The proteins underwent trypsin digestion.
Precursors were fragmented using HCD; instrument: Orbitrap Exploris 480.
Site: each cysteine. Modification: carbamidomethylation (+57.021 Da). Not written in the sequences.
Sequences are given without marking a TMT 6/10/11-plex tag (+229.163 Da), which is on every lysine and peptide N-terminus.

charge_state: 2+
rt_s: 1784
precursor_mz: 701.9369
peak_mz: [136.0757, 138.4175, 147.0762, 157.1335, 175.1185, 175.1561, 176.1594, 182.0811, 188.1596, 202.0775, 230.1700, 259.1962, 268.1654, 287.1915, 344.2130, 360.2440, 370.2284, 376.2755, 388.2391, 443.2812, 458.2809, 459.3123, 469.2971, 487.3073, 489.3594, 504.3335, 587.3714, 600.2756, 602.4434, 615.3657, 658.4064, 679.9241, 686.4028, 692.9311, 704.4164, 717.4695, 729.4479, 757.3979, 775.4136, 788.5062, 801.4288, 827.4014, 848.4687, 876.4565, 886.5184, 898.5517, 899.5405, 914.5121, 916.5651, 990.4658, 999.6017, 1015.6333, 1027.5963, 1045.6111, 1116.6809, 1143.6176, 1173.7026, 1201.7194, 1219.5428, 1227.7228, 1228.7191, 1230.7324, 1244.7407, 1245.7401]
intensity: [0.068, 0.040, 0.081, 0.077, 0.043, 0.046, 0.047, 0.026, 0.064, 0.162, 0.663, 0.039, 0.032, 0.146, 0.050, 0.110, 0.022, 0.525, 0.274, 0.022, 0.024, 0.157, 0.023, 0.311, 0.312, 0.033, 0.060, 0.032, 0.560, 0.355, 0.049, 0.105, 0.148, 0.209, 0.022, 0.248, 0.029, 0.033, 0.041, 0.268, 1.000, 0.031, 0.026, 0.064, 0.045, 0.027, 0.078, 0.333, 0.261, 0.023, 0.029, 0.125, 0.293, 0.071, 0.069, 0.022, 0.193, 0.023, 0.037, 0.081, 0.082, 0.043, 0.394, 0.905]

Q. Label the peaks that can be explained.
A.
376.2755	y1 +K
489.3594	y2 +L
602.4434	y3 +I
717.4695	y4 +D
788.5062	y5 +A
916.5651	y6 +Q
1015.6333	y7 +V
1116.6809	y8 +T
287.1915	b1 +G
388.2391	b2 +T
487.3073	b3 +V
615.3657	b4 +Q
686.4028	b5 +A
801.4288	b6 +D
914.5121	b7 +I
1027.5963	b8 +L
898.5517	y6-H2O
899.5405	y6-NH3
370.2284	b2-H2O
469.2971	b3-H2O
259.1962	a1
360.2440	a2
459.3123	a3
587.3714	a4
658.4064	a5
886.5184	a7
999.6017	a8
692.9311	prec-H2O²⁺
230.1700	cleaved tag

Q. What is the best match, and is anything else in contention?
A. {"GTVQADILK": "99%"}

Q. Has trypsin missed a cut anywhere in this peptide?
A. No missed cleavages.

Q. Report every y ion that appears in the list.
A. y1, y2, y3, y4, y5, y6, y7 and y8.

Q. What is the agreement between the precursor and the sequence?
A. Using the theoretical m/z of 701.9371, one obtains an error of -0.3 ppm.

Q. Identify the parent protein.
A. Fused isobutyryl-CoA mutase (icmF, A0A1Z3W583, Chryseobacterium indologenes), residues 751 to 759 (shared; other genes: 1).